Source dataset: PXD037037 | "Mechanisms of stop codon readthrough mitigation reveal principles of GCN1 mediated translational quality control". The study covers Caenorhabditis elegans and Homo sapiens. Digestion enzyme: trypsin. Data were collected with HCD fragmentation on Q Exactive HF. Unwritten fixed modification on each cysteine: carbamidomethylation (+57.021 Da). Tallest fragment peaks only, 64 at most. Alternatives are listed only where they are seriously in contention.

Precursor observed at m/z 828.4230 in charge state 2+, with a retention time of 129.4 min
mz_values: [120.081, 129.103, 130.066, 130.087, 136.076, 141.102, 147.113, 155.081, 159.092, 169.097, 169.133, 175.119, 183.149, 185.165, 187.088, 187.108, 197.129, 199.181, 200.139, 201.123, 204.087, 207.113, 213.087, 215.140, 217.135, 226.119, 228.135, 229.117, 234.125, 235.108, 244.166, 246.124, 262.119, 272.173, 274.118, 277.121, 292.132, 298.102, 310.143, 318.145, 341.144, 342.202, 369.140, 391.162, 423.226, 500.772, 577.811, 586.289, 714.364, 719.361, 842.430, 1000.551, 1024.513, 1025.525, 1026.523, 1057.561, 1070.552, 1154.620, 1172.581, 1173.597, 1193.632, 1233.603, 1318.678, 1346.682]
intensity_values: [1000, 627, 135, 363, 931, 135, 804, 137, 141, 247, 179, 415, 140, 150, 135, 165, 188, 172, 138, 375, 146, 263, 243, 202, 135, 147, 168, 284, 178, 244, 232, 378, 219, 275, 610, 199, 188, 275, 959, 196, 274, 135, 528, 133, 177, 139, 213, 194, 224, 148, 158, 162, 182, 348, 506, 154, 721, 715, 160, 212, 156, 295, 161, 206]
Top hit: SWIDPGPAIDIQSTR (prob. 90%)
Molecular formula: C73H114N20O24
Error: -0.0 ppm
Bonds covered: 6 of 14
Protein match: Abhydrolase domain-containing protein lid-1 (lid-1, O02218)
Protein positions: 293-307
Neutral mass: 1654.831 Da
Order taken from the database: S1-W2, I3-D4, P7-I9, D10-T14
What each peak is:
175.119: y1
719.361: y6
1000.551: y9
500.772: y9²⁺
1057.561: y10
1154.620: y11
577.811: y11²⁺
274.118: b2
246.124: a2
159.092: W immonium